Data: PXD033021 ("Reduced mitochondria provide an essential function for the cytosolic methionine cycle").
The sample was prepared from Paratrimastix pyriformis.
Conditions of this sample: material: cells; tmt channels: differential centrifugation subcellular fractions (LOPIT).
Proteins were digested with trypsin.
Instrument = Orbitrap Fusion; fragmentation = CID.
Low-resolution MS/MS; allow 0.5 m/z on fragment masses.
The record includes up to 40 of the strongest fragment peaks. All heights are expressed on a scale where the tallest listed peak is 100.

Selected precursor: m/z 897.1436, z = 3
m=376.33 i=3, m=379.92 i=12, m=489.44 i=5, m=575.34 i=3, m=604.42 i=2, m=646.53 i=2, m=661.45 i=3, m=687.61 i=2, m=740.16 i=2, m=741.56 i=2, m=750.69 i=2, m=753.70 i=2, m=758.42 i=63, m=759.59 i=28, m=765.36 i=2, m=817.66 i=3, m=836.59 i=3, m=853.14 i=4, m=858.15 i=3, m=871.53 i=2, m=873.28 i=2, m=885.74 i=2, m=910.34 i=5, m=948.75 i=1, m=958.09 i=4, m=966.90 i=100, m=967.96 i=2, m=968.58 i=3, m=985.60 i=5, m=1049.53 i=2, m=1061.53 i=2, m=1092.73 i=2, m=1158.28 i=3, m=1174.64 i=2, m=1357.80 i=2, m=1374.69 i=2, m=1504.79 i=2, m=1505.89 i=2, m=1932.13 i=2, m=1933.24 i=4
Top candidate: FLLNSPWTTIEAMEANLPGDLK[TMT6plex] - 99%
PTMs: a TMT 6/10/11-plex tag on K22 | Calculated mass: 2688.4036 Da | Error: +2.0 ppm | Explained intensity: 82% | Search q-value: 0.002
Fragment assignments:
966.90: b17²⁺
758.42: y5
759.59: y5 13C
379.92: y5²⁺
985.60: y7
489.44: y2
853.14: b15²⁺
376.33: y1
968.58: y7-NH3
661.45: y4
575.34: b5
817.66: b14²⁺
871.53: y6
687.61: b12²⁺
604.42: y3
1504.79: b13